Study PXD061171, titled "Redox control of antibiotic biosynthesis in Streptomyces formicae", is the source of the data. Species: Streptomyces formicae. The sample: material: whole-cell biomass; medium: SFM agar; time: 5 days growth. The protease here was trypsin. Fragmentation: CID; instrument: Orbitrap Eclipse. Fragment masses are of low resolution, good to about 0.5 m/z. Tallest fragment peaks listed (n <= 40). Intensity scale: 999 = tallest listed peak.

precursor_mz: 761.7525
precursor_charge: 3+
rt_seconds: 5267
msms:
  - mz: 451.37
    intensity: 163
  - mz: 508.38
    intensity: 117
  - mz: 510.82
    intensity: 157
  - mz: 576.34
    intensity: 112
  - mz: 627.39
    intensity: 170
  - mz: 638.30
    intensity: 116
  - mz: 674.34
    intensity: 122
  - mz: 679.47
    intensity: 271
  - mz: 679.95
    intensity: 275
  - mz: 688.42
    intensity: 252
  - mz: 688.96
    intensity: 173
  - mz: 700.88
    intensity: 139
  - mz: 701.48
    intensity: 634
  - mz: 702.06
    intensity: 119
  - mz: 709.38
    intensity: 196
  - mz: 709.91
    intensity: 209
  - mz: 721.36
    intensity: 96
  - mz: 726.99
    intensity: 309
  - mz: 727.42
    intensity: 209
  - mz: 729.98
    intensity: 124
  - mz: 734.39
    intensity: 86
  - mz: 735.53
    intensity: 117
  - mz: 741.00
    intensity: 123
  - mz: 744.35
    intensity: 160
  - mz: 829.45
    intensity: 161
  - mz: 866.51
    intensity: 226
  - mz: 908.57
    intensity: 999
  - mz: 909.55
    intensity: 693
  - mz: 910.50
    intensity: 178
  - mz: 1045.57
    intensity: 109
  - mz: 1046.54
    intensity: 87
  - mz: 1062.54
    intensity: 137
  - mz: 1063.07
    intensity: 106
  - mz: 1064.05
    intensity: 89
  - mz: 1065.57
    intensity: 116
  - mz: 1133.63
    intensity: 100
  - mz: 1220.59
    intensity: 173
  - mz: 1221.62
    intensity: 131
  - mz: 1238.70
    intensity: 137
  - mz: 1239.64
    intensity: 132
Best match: [+304.2071]-ADFLDTALSHPALGPALNR (good, 90%)
Modifications: a TMTpro tag on the N-terminus
Calculated mass: 2282.2344 Da
Precursor error: +0.6 ppm
Intensity explained: 45%
Bonds covered: 5 of 18
Protein: Novel STAND NTPase 1 domain-containing protein (KY5_6430, A0A291QIR0)
Stretches of unproven order: A1-F3, L4-D5, T6-S9, P11-L13, G14-R19
Peak labels:
627.39,y(6)
638.30,b(3)
679.47,b(10)-H2O 2+
688.42,b(10) 2+
709.38,y(14) 2+
829.45,b(13) 2+
866.51,b(5)
908.57,y(9)
909.55,y(9) isotope
1045.57,y(10)
1046.54,y(10) isotope
1133.63,b(8)-H2O
1238.70,b(9)
1239.64,b(9) isotope